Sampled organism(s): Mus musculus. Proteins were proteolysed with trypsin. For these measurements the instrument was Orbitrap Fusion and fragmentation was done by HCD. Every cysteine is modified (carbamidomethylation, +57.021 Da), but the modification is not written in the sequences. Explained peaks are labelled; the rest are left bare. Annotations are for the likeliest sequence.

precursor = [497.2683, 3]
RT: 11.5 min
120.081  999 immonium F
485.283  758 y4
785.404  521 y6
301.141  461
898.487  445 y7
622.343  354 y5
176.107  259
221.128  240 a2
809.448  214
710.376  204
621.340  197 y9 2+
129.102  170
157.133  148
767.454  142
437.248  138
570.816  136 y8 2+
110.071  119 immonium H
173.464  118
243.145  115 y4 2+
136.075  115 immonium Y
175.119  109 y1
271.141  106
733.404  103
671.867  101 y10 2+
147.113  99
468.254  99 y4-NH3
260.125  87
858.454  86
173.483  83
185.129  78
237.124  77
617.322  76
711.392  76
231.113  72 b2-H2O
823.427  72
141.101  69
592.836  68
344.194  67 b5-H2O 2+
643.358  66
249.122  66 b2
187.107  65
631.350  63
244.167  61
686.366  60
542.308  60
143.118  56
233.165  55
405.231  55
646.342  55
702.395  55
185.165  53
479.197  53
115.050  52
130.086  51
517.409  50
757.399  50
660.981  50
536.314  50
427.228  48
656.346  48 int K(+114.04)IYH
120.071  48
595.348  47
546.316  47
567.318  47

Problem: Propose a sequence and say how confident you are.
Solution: FTTK(+114.04)IYHPNVR
Conf.: confident